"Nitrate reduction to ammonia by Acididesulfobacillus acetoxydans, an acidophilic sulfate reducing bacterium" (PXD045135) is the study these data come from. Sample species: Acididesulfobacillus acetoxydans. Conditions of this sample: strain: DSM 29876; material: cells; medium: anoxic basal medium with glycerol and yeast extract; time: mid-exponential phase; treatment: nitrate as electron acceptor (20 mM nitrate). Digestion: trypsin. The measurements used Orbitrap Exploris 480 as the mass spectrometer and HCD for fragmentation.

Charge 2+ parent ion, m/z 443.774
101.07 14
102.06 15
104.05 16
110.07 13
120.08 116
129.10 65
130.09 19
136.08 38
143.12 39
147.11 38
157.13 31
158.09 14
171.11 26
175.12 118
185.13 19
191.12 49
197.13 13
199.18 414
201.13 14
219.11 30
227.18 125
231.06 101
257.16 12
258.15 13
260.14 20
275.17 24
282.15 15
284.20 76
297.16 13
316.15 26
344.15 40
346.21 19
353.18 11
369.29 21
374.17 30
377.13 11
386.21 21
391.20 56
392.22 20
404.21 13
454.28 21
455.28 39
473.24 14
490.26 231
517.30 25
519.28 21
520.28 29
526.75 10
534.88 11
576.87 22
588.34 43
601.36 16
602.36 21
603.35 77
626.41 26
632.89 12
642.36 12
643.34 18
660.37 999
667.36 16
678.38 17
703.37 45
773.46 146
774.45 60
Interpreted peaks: y1 (175.12), y3 (391.20), y4 (490.26), y5 (603.35), y6 (660.37), y7 (773.46), b2 (227.18), b3 (284.20), y1-NH3 (158.09), y3-NH3 (374.17), y4-NH3 (473.24), y6-H2O (642.36), y6-NH3 (643.34), a2 (199.18), int(LG-CO) (143.12), int(LG) (171.11), int(VT) (201.13), int(VTD) (316.15)
Best match: LLGIVTDR - firm, 99%
Modified residues: none | Theoretical neutral mass: 885.5284 Da | Intensity explained: 66% | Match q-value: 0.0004 | From protein: CBS domain pair protein (DEACI_1390, A0A8S0WFI1) | Location: 43-50 | Taxon: Acididesulfobacillus acetoxydans | Precursor neutral mass: 885.533 Da | Residues whose order the peaks leave open: T6-D7